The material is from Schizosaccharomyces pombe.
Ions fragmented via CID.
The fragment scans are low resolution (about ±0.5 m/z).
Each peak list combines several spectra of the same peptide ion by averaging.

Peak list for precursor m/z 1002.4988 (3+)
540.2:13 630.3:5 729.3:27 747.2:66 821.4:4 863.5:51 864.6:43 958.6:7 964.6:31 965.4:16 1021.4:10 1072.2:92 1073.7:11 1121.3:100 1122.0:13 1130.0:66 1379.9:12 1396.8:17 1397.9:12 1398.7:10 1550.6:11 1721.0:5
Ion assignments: 540.2 y4, 863.5 y7, 964.6 y8, 1130.0 y20++, 747.2 b8, 1550.6 b15, 1021.4 b20++, 1072.2 b21++, 1379.9 b26++, 1121.3 y20-H2O++, 630.3 b7-H2O, 729.3 b8-H2O, 965.4 y8 isotope
Putative IDs:
1. AFVSGEGVPGPIEYFFASDATPIIEYTK: 60%